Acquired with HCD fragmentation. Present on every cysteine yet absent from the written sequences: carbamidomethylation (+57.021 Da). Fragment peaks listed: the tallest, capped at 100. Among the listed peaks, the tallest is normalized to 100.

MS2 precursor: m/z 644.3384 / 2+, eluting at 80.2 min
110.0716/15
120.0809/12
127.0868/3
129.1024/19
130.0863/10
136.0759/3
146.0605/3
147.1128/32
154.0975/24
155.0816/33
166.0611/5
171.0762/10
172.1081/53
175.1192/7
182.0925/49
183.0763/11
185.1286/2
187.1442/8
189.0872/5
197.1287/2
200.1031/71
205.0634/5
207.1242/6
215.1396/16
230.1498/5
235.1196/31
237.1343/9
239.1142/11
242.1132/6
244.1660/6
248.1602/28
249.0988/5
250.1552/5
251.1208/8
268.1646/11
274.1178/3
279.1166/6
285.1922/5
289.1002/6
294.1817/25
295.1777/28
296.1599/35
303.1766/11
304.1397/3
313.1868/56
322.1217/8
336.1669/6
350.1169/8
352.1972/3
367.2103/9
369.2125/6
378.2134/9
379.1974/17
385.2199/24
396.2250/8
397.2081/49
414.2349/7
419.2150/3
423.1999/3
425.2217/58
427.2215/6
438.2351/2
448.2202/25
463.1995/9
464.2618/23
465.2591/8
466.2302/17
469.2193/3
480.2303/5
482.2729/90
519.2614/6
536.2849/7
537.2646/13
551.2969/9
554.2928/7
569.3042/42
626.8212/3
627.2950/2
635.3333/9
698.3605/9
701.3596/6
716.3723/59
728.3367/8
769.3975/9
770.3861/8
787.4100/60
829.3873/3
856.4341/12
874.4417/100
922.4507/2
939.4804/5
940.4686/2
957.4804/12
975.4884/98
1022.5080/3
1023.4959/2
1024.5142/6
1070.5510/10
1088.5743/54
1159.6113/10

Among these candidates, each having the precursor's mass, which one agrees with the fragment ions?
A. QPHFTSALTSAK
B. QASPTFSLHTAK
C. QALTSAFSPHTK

Answer: C (QALTSAFSPHTK).

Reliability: very high
Identified fragments: {"y1": 147.1128, "y2": 248.1602, "y3": 385.2199, "y4": 482.2729, "y5": 569.3042, "y6": 716.3723, "y7": 787.4100, "y8": 874.4417, "y9": 975.4884, "y10": 1088.5743, "y11": 1159.6113, "b2": 200.1031, "b3": 313.1868, "b4": 414.2349, "y1-H2O": 129.1024, "y1-NH3": 130.0863, "y2-H2O": 230.1498, "y3-H2O": 367.2103, "y4-H2O": 464.2618, "y5-H2O": 551.2969, "y6-H2O": 698.3605, "y7-H2O": 769.3975, "y7-NH3": 770.3861, "y8-H2O": 856.4341, "y9-H2O": 957.4804, "b2-H2O": 182.0925, "b2-NH3": 183.0763, "b3-H2O": 295.1777, "b3-NH3": 296.1599, "b4-H2O": 396.2250, "b4-NH3": 397.2081, "b6-H2O": 554.2928, "b7-H2O": 701.3596, "b10-H2O": 1022.5080, "b10-NH3": 1023.4959, "a2": 172.1081, "a3": 285.1922, "precursor-H2O 2+": 635.3333, "int. TS-H2O": 171.0762, "int. AL": 185.1286, "int. LT-CO": 187.1442, "int. TS": 189.0872, "int. LT-H2O": 197.1287, "int. PH-CO": 207.1242, "int. LT": 215.1396, "int. PH": 235.1196, "int. HT": 239.1142, "int. PHT": 336.1669, "int. SPHT": 423.1999, "int. FSPH": 469.2193, "imm H": 110.0716, "imm F": 120.0809}